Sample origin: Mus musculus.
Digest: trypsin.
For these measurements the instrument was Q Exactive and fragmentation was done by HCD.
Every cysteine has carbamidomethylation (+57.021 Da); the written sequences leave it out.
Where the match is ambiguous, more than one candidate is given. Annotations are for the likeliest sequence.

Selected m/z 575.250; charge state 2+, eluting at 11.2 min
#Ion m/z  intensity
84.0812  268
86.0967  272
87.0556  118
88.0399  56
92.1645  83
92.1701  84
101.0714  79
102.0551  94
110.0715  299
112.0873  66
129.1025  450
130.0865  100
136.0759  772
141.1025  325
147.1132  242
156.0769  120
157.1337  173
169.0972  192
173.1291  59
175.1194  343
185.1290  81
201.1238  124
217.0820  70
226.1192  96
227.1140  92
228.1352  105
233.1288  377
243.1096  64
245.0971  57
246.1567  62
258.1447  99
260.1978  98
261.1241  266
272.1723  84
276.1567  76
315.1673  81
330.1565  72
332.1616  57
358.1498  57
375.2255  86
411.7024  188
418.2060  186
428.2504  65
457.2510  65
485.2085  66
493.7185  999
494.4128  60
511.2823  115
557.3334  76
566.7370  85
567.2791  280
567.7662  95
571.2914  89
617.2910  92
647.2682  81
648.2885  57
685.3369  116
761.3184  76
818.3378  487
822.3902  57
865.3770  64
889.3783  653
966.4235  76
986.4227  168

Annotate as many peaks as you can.
175.12: y1; 418.21: y3; 761.32: y6; 818.34: y7; 889.38: y8; 986.42: y9; 493.72: y9++; 261.12: b2; 332.16: b3; 233.13: a2; 566.74: precursor-NH3++; 141.10: internal-PA-CO; 169.10: internal-PA; 226.12: internal-PAG; 243.11: internal-AGN; 87.06: imm N; 88.04: imm D; 102.06: imm E; 112.09: imm R-NH3; 136.08: imm Y

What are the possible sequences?
YPAGNNDNER (prob. 99%)